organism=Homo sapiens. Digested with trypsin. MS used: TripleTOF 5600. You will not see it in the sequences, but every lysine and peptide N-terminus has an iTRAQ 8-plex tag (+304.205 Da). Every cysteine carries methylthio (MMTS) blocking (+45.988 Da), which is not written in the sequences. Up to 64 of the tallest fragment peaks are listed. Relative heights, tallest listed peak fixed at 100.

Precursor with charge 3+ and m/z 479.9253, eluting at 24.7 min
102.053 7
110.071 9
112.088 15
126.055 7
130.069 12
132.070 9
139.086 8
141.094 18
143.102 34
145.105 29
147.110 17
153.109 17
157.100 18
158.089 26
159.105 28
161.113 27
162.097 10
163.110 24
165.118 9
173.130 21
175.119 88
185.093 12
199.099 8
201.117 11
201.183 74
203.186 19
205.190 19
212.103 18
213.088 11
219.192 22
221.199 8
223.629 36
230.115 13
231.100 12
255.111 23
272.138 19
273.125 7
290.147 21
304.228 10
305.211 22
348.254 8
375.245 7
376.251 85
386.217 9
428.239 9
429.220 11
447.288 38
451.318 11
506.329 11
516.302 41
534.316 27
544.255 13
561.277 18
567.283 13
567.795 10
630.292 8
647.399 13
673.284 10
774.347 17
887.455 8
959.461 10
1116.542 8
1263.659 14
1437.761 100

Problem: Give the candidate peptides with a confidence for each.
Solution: AASLTEDRDR - 99%

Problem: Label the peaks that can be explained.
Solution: 1437.761 (parent), 175.119 (y1), 376.251 (b1), 516.302 (b3-H2O), 447.288 (b2), 223.629 (y3(2+)), 534.316 (b3), 305.211 (cleaved tag), 290.147 (y2), 272.138 (y2-H2O), 561.277 (y4), 774.347 (y6-NH3), 112.088 (R-NH3 immonium), 1263.659 (b9), 544.255 (y4-NH3), 647.399 (b4), 429.220 (y3-NH3), 506.329 (a3), 673.284 (y5-NH3), 428.239 (y3-H2O), 348.254 (a1)

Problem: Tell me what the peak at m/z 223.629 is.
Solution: What appears at m/z 223.629 is y3(2+), namely the last 3 residues (RDR), charge 2+.